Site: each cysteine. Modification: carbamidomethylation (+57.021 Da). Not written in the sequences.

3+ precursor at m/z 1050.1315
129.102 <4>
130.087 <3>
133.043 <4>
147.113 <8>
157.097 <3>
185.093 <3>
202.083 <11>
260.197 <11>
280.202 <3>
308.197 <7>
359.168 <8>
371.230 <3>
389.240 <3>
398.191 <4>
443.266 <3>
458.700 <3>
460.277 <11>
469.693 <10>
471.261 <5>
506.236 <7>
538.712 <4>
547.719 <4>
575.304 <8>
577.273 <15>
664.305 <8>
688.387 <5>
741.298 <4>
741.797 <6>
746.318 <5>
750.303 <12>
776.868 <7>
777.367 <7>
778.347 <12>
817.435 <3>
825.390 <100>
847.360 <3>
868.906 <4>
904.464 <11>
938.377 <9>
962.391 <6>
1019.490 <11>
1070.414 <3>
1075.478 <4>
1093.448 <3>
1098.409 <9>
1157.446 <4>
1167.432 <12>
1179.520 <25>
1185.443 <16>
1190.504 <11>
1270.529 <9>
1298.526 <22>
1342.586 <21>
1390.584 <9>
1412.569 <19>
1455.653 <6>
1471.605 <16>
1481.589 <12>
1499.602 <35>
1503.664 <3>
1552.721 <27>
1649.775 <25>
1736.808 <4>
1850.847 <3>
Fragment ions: 147.11 is y1 +K; 260.20 is y2 +L; 389.24 is y3 +E; 460.28 is y4 +A; 575.30 is y5 +D; 688.39 is y6 +I; 817.44 is y7 +E; 904.46 is y8 +S; 1019.49 is y9 +D; 1179.52 is y10 +C; 1342.59 is y11 +Y; 1552.72 is y13 +PL; 776.87 is y13^2+; 1649.78 is y14 +P; 825.39 is y14^2+; 1736.81 is y15 +S; 868.91 is y15^2+; 1850.85 is y16 +N; 359.17 is b3 +RSD; 506.24 is b4 +F; 577.27 is b5 +A; 664.31 is b6 +S; 778.35 is b7 +N; 938.38 is b8 +C; 469.69 is b8^2+; 1098.41 is b9 +C; 1185.44 is b10 +S; 1298.53 is b11 +I; 1412.57 is b12 +N; 1499.60 is b13 +S; 750.30 is b13^2+; 847.36 is b15^2+ +PP; 129.10 is y1-18; 130.09 is y1-17; 371.23 is y3-18; 1167.43 is b10-18; 1481.59 is b13-18; 741.30 is b13-18^2+; 741.80 is b13-17^2+; 1070.41 is a9; 1157.45 is a10; 1270.53 is a11; 1471.61 is a13; 157.10 is int SP-28; 185.09 is int SP; 202.08 is int SN; 308.20 is int PPL; 471.26 is int PPLY; 746.32 is int PPLYCD; 133.04 is imm. C(cam); 777.37 is y13^2+ iso1
Best hit: RSDFASNCCSINSPPLYCDSEIDAELK
Match confidence: 99%
Runners-up: none in contention
Mods: only the fixed ones
Formula: C130H202N36O49S3
Monoisotopic mass: 3147.3584 Da
Precursor error: +4.5 ppm
Matched intensity: 90%
Cleavages seen: 24 of 26
Precursor neutral mass: 3147.373 Da
Order not shown by the fragments: R1-D3

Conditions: The sample was taken from Homo sapiens. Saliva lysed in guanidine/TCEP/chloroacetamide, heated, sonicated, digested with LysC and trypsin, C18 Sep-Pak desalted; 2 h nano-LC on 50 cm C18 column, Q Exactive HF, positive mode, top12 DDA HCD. Conditions of this sample: material: stimulated saliva; extract: LysC and trypsin digest; method: nano-LC C18 reversed phase, Q Exactive HF, top12 DDA HCD. Fragmentation used: HCD.